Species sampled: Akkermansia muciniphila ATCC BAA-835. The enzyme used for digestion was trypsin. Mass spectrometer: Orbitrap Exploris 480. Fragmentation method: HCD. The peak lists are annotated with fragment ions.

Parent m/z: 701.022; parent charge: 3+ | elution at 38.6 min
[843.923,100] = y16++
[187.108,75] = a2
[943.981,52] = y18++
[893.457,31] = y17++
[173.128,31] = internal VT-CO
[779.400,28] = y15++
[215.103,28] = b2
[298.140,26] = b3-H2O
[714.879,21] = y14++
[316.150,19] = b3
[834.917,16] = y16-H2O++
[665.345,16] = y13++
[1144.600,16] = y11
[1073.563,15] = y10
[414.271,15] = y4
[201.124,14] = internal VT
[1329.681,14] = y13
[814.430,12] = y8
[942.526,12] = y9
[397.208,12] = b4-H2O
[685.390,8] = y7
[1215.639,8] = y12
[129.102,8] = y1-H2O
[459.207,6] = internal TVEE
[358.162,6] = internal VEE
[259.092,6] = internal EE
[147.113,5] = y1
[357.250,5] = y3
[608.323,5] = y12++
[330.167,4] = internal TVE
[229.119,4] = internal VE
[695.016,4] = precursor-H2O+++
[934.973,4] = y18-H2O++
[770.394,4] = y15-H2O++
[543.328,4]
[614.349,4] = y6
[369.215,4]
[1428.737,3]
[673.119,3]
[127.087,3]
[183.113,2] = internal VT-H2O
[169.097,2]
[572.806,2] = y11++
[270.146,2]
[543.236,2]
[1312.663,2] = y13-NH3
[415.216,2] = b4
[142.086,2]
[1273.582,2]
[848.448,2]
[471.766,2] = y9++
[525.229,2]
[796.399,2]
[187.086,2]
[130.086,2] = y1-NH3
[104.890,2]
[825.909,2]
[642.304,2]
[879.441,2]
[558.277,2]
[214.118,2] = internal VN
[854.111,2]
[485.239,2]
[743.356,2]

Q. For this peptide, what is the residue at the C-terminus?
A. K = lysine.

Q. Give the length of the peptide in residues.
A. 20 residues in total.

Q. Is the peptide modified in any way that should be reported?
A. The answer is no.

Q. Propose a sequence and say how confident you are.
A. DVTVEEVNAAMKEAAEGPLK (99%)